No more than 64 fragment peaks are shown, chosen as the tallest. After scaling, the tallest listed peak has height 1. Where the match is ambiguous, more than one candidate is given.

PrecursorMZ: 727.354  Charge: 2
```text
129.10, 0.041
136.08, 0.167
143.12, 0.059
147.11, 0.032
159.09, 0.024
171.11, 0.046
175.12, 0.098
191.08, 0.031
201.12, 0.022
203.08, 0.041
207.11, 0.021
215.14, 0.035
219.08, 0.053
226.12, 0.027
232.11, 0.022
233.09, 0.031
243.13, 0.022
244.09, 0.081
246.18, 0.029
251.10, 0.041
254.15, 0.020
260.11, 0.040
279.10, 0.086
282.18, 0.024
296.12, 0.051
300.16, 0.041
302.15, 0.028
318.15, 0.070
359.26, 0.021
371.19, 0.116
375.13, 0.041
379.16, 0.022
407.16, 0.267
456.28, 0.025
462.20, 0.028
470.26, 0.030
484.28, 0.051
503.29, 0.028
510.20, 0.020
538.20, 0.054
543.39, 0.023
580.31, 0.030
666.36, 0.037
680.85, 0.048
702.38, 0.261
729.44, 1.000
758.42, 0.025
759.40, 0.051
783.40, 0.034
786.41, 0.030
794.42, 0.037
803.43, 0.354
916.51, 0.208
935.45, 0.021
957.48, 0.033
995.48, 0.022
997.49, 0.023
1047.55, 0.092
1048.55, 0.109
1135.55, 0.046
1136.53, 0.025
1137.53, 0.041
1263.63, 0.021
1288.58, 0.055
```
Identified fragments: 175.12: y1 | 702.38: y6 | 803.43: y7 | 916.51: y8 | 1047.55: y9 | 279.10: b2 | 407.16: b3 | 538.20: b4 | 786.41: y7-NH3 | 251.10: a2 | 379.16: a3 | 510.20: a4 | 300.16: int TPT | 375.13: int DQM | 136.08: imm(Y) | 1048.55: y9 isotope
Potential peptides:
1) YDQMLTPTETVR	0.99
Mods: none; Theoretical neutral mass: 1452.6919 Da; Intensity explained: 41%; Bond coverage: 6 of 11; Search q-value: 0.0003; Measured neutral mass: 1452.693 Da

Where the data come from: Proteins were digested with trypsin. Fragmentation was carried out by HCD, with Orbitrap Fusion as the instrument.